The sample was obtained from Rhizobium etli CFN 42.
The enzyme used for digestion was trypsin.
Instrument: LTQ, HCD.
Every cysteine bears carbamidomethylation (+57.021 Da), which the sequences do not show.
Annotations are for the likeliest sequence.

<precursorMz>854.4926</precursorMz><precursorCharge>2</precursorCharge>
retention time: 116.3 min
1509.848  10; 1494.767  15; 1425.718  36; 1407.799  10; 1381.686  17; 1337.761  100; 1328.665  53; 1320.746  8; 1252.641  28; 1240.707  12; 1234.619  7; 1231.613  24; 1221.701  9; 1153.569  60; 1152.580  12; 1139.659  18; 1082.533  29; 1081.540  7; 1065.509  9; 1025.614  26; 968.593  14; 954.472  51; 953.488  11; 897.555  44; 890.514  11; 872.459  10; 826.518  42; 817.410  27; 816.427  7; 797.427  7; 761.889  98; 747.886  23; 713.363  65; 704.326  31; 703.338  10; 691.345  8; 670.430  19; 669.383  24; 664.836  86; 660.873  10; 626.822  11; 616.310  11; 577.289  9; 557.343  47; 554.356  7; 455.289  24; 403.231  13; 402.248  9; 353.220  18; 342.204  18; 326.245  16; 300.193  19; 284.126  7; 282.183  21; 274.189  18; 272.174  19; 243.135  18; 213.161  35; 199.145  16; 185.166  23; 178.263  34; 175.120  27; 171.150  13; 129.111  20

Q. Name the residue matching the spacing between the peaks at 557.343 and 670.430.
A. The gap equals 113.087 and corresponds to leucine or isoleucine (L/I), which has a residue mass of 113.084.

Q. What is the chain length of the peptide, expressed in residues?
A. It has 18 residues.

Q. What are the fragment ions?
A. y1 +R 175.120; y5 557.343; y6 +I 670.430; y8 +GV 826.518; y9 +A 897.555; y10 +A 968.593; y11 +G 1025.614; y12 +N 1139.659; y13 +T 1240.707; y14 +P 1337.761; y14^2 669.383; y16 +TA 1509.848; b2 +VV 199.145; b3 +T 300.193; y14-NH3^2 660.873; b3-H2O 282.183; b4-H2O 353.220; a2 171.150

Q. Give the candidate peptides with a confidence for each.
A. VVTAPTNGAAGVIPATIR
Conf.: very high
Further peaks fit a co-eluting peptide: LVLEVAQHLGENEVR [z=2] - b2 213.161; y2 274.189; b3 326.245; y3 403.231; b4 455.289; b5 554.356; y6 703.338; y7 816.427; b8 890.514; y8 953.488; y9 1081.540; y10 1152.580